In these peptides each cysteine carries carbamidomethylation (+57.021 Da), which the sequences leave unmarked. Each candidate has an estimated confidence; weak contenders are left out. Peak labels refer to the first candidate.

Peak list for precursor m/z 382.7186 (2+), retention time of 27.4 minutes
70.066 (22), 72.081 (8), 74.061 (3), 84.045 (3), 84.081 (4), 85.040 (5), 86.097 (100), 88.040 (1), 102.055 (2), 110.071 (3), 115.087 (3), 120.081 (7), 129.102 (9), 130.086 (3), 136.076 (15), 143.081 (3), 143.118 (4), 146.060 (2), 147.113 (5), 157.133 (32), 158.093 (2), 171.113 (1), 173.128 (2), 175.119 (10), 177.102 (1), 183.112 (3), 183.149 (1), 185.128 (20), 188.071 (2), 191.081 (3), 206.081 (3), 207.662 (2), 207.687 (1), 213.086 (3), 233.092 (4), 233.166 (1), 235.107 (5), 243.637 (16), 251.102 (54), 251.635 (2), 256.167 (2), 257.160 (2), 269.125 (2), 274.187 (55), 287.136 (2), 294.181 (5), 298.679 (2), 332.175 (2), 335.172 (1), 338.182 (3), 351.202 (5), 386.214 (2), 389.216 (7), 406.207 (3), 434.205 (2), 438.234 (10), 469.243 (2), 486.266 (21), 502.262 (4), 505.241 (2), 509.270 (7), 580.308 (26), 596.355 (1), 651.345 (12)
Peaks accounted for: y1 at 147.113 | y2 at 294.181 | y3 at 351.202 | y4 at 438.234 | y5 at 509.270 | y6 at 580.308 | y7 at 651.345 | b2 at 185.128 | b3 at 256.167 | y1-H2O at 129.102 | y1-NH3 at 130.086 | a2 at 157.133 | int(AA-CO) at 115.087 | int(AA) at 143.081 | int(AASG) at 287.136 | Imm-K-NH3 at 84.081 | Imm-L/I at 86.097 | Imm-F at 120.081
Best candidate: LAAASGFK
Confidence in the match: confident, 99%
Monoisotopic mass: 763.4228 Da
Matched intensity: 46%
Bond coverage: 7 of 7
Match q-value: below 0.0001
Protein match: Short-chain dehydrogenase/reductase (RAM_24880, A0A9R0UA41)
Position in protein: 22-29

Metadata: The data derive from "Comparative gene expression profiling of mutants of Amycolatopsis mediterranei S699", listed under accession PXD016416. The biological source of the sample is Amycolatopsis mediterranei S699. Sample conditions: material: cells. Digestion was done with trypsin. MS/MS acquired on Q Exactive.